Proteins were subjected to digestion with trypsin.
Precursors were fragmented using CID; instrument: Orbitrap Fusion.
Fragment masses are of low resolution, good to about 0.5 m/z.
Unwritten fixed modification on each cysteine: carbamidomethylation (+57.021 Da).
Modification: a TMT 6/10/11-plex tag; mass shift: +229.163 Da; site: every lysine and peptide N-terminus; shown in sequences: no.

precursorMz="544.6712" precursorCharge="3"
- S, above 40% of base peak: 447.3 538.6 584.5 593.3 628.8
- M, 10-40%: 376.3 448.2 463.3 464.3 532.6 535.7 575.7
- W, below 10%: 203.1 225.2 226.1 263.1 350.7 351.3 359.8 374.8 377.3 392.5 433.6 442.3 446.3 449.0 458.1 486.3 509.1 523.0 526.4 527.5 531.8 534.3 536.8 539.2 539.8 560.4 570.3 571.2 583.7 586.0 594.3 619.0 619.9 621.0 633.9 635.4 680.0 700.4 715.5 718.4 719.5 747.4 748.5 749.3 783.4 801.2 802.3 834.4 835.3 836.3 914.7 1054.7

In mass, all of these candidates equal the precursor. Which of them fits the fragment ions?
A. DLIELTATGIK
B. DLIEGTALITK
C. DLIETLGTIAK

C
Matched ions (b and y): 7 for A, 4 for B and 10 for C.

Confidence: high
Peaks accounted for:
- y1, 376.3
- y2, 447.3
- y3, 560.4
- y5, 718.4
- y5^2+, 359.8
- b4, 700.4
- b7^2+, 486.3
- b9^2+, 593.3
- b10^2+, 628.8
- b9-18^2+, 584.5
- b10-18^2+, 619.9
- precursor-18^3+, 538.6
- y1 13C, 377.3
- y2 13C, 448.2